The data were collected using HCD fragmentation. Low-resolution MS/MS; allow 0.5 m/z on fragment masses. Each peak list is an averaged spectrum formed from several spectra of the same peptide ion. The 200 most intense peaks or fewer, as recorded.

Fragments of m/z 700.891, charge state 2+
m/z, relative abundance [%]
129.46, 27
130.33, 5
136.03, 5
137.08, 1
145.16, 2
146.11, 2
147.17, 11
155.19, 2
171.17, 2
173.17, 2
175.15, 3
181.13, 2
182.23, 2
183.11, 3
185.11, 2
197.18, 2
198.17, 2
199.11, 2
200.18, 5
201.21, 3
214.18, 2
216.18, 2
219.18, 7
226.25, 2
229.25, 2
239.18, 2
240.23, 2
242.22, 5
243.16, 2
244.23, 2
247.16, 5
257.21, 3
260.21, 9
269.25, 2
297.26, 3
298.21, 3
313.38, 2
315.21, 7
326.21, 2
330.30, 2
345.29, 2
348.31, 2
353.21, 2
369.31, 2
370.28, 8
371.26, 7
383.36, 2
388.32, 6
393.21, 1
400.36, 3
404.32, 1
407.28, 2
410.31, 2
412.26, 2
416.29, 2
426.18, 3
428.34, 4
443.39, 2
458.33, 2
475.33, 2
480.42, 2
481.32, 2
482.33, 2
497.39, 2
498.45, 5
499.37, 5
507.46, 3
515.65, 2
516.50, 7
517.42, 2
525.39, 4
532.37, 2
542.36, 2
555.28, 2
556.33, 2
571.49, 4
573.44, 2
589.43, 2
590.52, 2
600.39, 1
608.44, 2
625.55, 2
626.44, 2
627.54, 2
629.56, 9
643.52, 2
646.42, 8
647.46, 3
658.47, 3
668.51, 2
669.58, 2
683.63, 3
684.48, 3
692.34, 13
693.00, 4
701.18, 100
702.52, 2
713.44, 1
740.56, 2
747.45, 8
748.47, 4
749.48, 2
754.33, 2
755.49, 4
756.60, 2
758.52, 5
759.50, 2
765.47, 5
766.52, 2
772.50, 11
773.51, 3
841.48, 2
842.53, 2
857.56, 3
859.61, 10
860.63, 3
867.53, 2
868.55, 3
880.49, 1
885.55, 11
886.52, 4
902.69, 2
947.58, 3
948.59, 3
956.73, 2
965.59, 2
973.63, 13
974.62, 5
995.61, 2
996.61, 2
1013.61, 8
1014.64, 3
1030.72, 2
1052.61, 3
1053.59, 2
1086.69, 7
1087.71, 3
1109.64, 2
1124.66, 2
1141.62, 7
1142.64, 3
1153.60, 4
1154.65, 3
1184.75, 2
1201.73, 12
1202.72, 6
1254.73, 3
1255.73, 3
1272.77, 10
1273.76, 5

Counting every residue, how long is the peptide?
12 residues.

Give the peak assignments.
147.17 (y1) | 183.11 (b2-NH3) | 200.18 (b2) | 242.22 (y2-H2O) | 260.21 (y2) | 297.26 (b3-H2O) | 315.21 (b3) | 370.28 (y3-H2O) | 388.32 (y3) | 400.36 (a4) | 410.31 (b4-H2O) | 428.34 (b4) | 499.37 (y4-NH3) | 516.50 (y4) | 517.42 (y4 iso1) | 525.39 (b5-NH3) | 542.36 (b5) | 629.56 (y5) | 643.52 (b6) | 692.34 (p-H2O^2) | 740.56 (y6-H2O) | 755.49 (b7-NH3) | 756.60 (b7-NH3 iso1) | 758.52 (y6) | 759.50 (y6 iso1) | 772.50 (b7) | 773.51 (b7 iso1) | 841.48 (y7-H2O) | 857.56 (a8) | 859.61 (y7) | 860.63 (y7 iso1) | 867.53 (b8-H2O) | 868.55 (b8-NH3) | 885.55 (b8) | 886.52 (b8 iso1) | 973.63 (y8) | 974.62 (y8 iso1) | 995.61 (b9-H2O) | 996.61 (b9-NH3) | 1013.61 (b9) | 1014.64 (b9 iso1) | 1086.69 (y9) | 1087.71 (y9 iso1) | 1124.66 (b10-NH3) | 1141.62 (b10) | 1142.64 (b10 iso1) | 1184.75 (y10-NH3) | 1201.73 (y10) | 1202.72 (y10 iso1) | 1254.73 (b11) | 1272.77 (y11) | 1273.76 (y11 iso1)

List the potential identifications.
1) KADLNTEIQQLK - 99%